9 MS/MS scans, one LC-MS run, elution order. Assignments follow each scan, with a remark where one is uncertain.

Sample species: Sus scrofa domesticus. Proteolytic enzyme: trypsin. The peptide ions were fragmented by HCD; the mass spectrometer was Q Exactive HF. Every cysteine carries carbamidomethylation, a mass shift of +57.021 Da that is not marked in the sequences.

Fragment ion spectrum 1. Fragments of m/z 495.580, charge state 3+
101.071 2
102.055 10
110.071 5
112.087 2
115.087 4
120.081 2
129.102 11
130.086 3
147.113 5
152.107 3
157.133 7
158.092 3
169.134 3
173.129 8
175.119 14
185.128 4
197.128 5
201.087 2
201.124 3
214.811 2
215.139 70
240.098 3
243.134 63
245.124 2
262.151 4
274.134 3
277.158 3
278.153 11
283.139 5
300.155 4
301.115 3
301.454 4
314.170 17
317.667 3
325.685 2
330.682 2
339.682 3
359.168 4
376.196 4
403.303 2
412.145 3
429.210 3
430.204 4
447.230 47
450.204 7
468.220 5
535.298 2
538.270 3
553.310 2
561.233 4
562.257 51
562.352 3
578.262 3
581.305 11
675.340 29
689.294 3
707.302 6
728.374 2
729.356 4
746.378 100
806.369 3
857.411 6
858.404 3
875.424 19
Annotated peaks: 147.11 (y1 +K) | 278.15 (y2 +M) | 450.20 (y4 +GD) | 578.26 (y5 +Q) | 707.30 (y6 +E) | 806.37 (y7 +V) | 468.22 (b5) | 581.31 (b6 +L) | 339.68 (b7^2 +P) | 129.10 (y1-H2O) | 130.09 (y1-NH3) | 561.23 (y5-NH3) | 689.29 (y6-H2O) | 101.07 (a2) | 553.31 (a6) | 102.06 (immonium E) | 110.07 (immonium H)
Proposed sequence: AGTHTLPVEQGDMK with an M+1 precursor
Chance of being right: 0.90
Competing matches: none in contention
Intensity explained: 15%; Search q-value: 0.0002

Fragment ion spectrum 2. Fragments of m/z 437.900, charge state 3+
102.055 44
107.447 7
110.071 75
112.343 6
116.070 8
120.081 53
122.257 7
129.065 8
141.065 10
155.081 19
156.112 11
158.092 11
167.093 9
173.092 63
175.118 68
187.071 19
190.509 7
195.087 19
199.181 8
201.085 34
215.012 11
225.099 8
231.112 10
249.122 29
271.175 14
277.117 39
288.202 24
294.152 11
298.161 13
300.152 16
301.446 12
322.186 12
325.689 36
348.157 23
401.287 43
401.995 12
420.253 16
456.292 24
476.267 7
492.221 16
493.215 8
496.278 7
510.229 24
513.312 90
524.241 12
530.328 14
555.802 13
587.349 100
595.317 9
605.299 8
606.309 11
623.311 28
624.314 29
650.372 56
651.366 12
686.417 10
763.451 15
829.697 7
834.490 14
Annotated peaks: 175.12 (y1 +R) | 288.20 (y2 +L) | 456.29 (y4 +PA) | 513.31 (y5 +G) | 650.37 (y6 +H) | 325.69 (y6^2) | 763.45 (y7 +L) | 834.49 (y8 +A) | 555.80 (y10^2 +FE) | 201.09 (b2 +AE) | 348.16 (b3 +F) | 158.09 (y1-NH3) | 271.18 (y2-NH3) | 173.09 (a2) | 155.08 (internal-GP) | 167.09 (internal-HG-CO) | 195.09 (internal-HG) | 249.12 (internal-EF-CO) | 277.12 (internal-EF) | 322.19 (internal-ALH) | 102.06 (immonium E) | 110.07 (immonium H) | 120.08 (immonium F)
Proposed sequence: AEFEALHGPALR with an M+1 precursor
Chance of being right: 0.99
Competing matches: none in contention
Intensity explained: 59%; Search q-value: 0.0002

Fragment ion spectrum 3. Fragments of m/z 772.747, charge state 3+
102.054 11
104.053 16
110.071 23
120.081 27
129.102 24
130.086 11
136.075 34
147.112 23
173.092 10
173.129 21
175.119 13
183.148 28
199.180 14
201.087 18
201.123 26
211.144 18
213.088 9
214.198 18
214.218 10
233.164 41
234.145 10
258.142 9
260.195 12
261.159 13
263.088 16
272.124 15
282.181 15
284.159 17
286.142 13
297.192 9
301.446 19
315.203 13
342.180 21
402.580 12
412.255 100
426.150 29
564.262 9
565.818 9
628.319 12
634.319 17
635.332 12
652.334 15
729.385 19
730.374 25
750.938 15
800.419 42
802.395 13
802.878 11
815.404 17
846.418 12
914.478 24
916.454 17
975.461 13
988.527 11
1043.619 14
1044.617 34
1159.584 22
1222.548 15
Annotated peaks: 147.11 (y1 +K) | 315.20 (y3 +PA) | 412.26 (y4 +P) | 628.32 (y6 +SE) | 729.39 (y7 +T) | 800.42 (y8 +A) | 652.33 (b6) | 815.40 (b7 +Y) | 914.48 (b8 +V) | 129.10 (y1-H2O) | 130.09 (y1-NH3) | 201.12 (y2-NH3) | 297.19 (y3-H2O) | 634.32 (b6-H2O) | 102.05 (immonium E) | 110.07 (immonium H) | 136.08 (immonium Y)
Proposed sequence: SNIHSIYVTTNGLIATSEPPAK with an M+3 precursor
Chance of being right: 0.80
Competing matches: SNIHSIYVTTN[+0.9840]GLIATSEPPAK with an M+2 precursor, 0.10
A deamidated peptide is hard to tell from a heavier isotope of the unmodified one.

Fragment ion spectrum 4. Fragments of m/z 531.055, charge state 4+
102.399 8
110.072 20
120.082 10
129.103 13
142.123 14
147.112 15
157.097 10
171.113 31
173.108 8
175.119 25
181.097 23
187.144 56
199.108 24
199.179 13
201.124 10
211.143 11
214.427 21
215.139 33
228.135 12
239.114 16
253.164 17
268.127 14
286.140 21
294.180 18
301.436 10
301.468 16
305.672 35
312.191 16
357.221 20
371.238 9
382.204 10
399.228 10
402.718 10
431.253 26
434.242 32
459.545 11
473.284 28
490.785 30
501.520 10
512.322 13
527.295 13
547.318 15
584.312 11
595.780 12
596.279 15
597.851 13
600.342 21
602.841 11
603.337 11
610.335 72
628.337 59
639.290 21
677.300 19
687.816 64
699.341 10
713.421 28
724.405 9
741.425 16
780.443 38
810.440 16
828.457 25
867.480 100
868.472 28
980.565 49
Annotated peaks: 175.12 (y1 +R) | 473.28 (y4 +NIA) | 610.34 (y5 +H) | 305.67 (y5^2) | 780.44 (y7 +GL) | 867.48 (y8 +S) | 434.24 (y8^2) | 980.57 (y9 +I) | 490.79 (y9^2) | 547.32 (y10^2 +I) | 597.85 (y11^2 +T) | 431.25 (y12^3 +P) | 399.23 (b3 +LRE) | 527.30 (b4 +Q) | 628.34 (b5 +T) | 741.43 (b6 +L) | 828.46 (b7 +S) | 253.16 (b2-NH3) | 382.20 (b3-NH3) | 724.41 (b6-NH3) | 810.44 (b7-H2O) | 371.24 (a3) | 600.34 (a5) | 171.11 (internal-GL) | 181.10 (internal-PT-H2O) | 187.14 (internal-TL-CO) | 199.11 (internal-PT) | 201.12 (internal-LS) | 215.14 (internal-TL) | 228.14 (internal-NI) | 268.13 (internal-SPT-H2O) | 286.14 (internal-SPT) | 294.18 (internal-PTI-H2O) | 312.19 (internal-PTI) | 110.07 (immonium H)
Proposed sequence: LREQTLSPTIISGLHNIAR with an M+2 precursor
Chance of being right: 0.99
Competing matches: none in contention
Intensity explained: 67%; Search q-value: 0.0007

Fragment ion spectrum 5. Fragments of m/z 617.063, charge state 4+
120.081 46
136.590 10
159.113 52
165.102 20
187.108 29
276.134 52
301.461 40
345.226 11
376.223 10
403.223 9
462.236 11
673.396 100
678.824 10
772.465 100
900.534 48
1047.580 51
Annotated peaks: 345.23 (y3 +VAR) | 772.47 (y8) | 900.53 (y9 +Q) | 1047.58 (y10 +F) | 462.24 (b8^2) | 276.13 (internal-FQ) | 120.08 (immonium F)
Proposed sequence: LRVPCEAPGN[+0.9840]ADHFQGLLSGVAR
Chance of being right: 0.40
Competing matches: none in contention

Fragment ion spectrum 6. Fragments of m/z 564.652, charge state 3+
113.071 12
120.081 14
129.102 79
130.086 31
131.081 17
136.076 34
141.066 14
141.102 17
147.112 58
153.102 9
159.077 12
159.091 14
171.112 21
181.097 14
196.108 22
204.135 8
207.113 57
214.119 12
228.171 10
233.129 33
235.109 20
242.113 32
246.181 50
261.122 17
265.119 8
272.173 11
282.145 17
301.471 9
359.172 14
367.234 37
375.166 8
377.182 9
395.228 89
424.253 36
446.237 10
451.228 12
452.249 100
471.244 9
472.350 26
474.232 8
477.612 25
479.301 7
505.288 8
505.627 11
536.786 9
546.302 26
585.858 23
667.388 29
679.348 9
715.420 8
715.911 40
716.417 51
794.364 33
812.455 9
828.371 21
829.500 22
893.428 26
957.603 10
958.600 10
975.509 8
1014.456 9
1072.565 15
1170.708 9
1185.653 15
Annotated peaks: 147.11 (y1 +K) | 246.18 (y2 +V) | 472.35 (y4 +LI) | 716.42 (y6 +ED) | 829.50 (y7 +L) | 957.60 (y8 +K) | 479.30 (y8^2) | 1170.71 (y11 +GGV) | 585.86 (y11^2) | 667.39 (y12^2 +Y) | 715.91 (y13^2 +P) | 477.61 (y13^3) | 159.08 (b2 +GT) | 129.10 (y1-H2O) | 130.09 (y1-NH3) | 228.17 (y2-H2O) | 141.07 (b2-H2O) | 242.11 (b3-H2O) | 131.08 (a2) | 214.12 (internal-GGV) | 375.17 (internal-PYGG) | 377.18 (internal-YGGV) | 471.24 (internal-LEDL) | 474.23 (internal-PYGGV) | 136.08 (immonium Y) | 958.60 (y8 13C)
Proposed sequence: GTTPYGGVKLEDLIVK with an M+2 precursor
Chance of being right: 0.99
Competing matches: none in contention
Intensity explained: 44%; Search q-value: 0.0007; From protein: Acetyl-CoA acetyltransferase, mitochondrial (ACAT1, A0A4X1UYA3); Species: Sus scrofa

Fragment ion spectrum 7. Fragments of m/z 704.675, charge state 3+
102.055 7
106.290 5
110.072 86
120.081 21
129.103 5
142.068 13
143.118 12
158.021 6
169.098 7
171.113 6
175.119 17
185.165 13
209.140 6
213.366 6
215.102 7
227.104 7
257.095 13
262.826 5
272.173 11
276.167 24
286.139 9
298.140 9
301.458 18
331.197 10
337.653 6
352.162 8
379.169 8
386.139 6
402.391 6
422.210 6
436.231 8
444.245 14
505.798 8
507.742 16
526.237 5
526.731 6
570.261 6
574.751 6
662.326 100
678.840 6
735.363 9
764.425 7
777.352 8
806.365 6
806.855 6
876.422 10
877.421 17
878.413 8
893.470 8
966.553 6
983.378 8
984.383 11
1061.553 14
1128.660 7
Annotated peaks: none
Proposed sequence: unidentified

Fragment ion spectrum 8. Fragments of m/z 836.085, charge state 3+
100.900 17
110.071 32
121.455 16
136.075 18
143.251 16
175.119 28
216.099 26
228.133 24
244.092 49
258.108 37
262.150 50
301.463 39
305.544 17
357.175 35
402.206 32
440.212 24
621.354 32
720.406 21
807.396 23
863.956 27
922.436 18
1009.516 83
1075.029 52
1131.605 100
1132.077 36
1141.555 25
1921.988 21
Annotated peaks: 175.12 (y1 +R) | 621.35 (y10^2) | 863.96 (y14^2) | 1009.52 (y16^2 +YQ) | 1075.03 (y17^2 +M) | 244.09 (b2 +NE) | 357.18 (b3 +L) | 216.10 (a2) | 136.08 (immonium Y)
Proposed sequence: NELMYQLEQDRDLQAILQER with an M+1 precursor
Chance of being right: 0.90
Competing matches: none in contention
Intensity explained: 39%; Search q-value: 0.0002

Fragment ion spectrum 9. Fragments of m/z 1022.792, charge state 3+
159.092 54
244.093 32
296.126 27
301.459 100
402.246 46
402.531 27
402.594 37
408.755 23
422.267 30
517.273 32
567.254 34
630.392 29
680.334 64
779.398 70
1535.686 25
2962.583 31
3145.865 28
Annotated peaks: 402.25 (y3 +INR) | 517.27 (y4 +D) | 680.33 (y5 +Y) | 779.40 (y6 +V) | 567.25 (internal-PPGWE) | 159.09 (immonium W)
Proposed sequence: AASPSELTCPPGWEWEDDAWVYDINR with an M+2 precursor
Chance of being right: 0.60
Competing matches: none in contention